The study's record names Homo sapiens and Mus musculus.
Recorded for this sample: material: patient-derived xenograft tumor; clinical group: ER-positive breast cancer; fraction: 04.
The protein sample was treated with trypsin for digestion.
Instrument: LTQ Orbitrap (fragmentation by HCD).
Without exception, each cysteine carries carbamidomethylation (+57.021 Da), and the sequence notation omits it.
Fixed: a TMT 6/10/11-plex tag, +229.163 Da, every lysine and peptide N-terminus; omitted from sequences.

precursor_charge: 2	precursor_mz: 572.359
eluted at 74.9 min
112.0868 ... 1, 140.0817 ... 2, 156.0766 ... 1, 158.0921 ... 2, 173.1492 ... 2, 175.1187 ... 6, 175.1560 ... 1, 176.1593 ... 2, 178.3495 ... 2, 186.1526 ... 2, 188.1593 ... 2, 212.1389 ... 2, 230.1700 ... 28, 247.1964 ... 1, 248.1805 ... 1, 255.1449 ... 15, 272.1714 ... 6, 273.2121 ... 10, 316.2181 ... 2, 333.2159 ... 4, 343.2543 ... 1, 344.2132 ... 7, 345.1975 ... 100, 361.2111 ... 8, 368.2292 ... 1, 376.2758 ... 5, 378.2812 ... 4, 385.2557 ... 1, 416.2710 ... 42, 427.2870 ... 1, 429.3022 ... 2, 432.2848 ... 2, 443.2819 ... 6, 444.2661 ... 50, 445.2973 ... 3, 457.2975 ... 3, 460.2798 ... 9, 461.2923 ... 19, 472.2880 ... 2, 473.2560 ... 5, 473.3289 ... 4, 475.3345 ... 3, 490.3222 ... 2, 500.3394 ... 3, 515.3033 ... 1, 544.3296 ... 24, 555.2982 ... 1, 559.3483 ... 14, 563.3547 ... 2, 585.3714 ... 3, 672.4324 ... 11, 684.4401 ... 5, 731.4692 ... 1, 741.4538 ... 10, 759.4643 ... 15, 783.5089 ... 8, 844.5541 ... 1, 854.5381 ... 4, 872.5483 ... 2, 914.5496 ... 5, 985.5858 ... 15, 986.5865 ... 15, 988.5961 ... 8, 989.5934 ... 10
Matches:
- MVVLSLPR: 99%
Modifications: only the fixed ones; Matched intensity: 30%; Backbone bonds with an ion: 7 of 7; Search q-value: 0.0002; Stretches of unproven order: none
Annotated peaks: tag ion = 230.1700 | y2-NH3 = 255.1449 | b5 = 759.4643 | b3 = 559.3483 | b4 = 672.4324 | b5-H2O = 741.4538 | b2 = 460.2798 | y7 = 783.5089 | b1 = 361.2111 | y2 = 272.1714 | y1 = 175.1187 | y6 = 684.4401 | b6-H2O = 854.5381 | a1 = 333.2159 | y5 = 585.3714 | y1-NH3 = 158.0921 | b6 = 872.5483 | y4 = 472.2880 | precursor-H2O 2+ = 563.3547 | a2 = 432.2848 | a5 = 731.4692 | y3-NH3 = 368.2292 | a6 = 844.5541 | y3 = 385.2557 | imm(R-NH3) = 112.0868